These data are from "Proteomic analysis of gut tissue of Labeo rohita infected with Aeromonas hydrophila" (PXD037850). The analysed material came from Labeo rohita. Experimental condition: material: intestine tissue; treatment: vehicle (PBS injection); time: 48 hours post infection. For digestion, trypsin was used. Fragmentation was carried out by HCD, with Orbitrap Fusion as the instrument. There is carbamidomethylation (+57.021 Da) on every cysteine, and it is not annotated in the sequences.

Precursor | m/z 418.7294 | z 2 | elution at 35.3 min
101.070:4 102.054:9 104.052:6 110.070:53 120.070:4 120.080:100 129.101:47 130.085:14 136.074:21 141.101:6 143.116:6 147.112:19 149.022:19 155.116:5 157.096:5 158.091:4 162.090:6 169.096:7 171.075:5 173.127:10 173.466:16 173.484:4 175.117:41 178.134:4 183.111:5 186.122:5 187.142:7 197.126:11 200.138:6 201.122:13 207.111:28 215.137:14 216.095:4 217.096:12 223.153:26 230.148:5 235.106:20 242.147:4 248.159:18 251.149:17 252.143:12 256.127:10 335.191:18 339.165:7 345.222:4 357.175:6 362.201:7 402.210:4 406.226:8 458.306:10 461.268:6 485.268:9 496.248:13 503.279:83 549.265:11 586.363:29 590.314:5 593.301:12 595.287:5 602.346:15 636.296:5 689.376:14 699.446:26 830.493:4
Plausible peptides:
1. FSVPASTK [0.99]
Chemical formula: C38H61N9O12
Monoisotopic mass: 835.4440 Da
Mass error: +0.3 ppm
Matched intensity: 49%
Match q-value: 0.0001
Residues the ladder does not order: none
Fragment matches:
ion	m/z
imm(F)	120.080
y5	503.279
y1-H2O	129.101
a2	207.111
b2	235.106
y1	147.112
y3	335.191
y2	248.159
y6	602.346
y7	689.376
y1-NH3	130.085
b2-H2O	217.096
y5^2	252.143
VP internal	197.126
PAS internal	256.127
y5-H2O	485.268
y4	406.226
PA internal	169.096
PAST internal	357.175
PA-CO internal	141.101
y2-H2O	230.148
Probable co-eluting peptide: HLQLAVR (2+, m/z 418.76): y1 175.117, b2 251.149, y3 345.222, y4 458.306, y5 586.363, y6 699.446